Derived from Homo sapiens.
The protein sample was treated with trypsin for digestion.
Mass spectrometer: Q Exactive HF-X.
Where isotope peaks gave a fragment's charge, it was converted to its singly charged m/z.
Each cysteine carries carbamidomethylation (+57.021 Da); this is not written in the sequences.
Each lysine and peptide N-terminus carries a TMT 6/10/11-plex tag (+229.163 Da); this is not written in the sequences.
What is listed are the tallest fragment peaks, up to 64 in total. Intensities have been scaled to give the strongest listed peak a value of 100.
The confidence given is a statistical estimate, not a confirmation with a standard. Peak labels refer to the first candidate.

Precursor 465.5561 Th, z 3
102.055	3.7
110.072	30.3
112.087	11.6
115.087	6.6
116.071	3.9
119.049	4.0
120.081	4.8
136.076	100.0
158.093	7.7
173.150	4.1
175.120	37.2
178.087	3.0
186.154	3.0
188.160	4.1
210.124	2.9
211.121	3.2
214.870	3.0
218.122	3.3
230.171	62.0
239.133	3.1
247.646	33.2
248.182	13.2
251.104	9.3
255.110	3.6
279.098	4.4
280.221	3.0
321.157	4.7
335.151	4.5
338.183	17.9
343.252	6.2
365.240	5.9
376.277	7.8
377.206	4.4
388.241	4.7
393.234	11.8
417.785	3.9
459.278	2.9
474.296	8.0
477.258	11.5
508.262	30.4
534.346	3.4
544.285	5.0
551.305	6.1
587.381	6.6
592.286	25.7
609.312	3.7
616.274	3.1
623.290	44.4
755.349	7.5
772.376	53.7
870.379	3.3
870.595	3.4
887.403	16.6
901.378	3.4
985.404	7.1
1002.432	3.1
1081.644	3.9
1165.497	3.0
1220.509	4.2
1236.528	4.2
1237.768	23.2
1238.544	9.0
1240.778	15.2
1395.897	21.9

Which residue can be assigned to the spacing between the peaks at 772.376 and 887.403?
It works out to 115.027, which fits aspartate (D) (residue mass 115.027).

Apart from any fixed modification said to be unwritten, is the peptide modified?
No, there is none to report.

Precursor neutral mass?
In daltons, 1393.646, from (m/z − 1.00728) × 3.

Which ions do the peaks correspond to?
112.087 -> Imm-R-NH3 | 136.076 -> Imm-Y | 158.093 -> y1-NH3 | 175.120 -> y1 | 230.171 -> tag ion | 239.133 -> y3-NH3(2+) | 247.646 -> y3(2+) | 251.104 -> DY-CO internal | 279.098 -> DY internal | 321.157 -> y2-NH3 | 338.183 -> y2 | 365.240 -> a1 | 393.234 -> b1 | 477.258 -> y3-NH3 | 508.262 -> b2 | 592.286 -> y4-NH3 | 609.312 -> y4 | 623.290 -> b3 | 755.349 -> y5-NH3 | 772.376 -> y5 | 870.379 -> y6-NH3 | 887.403 -> y6 | 901.378 -> b5 | 985.404 -> y7-NH3 | 1002.432 -> y7

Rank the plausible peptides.
1. YDDYDRYR, probability 0.99

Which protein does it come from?
Serine/arginine-rich splicing factor 10 (SRSF10, O75494), residues 110 to 117.

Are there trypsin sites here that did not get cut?
Cleavage did not occur after R6; the total is 1.

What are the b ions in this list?
b1, b2, b3 and b5.

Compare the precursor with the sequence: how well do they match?
Using the theoretical m/z of 465.5561, one obtains an error of 0.0 ppm.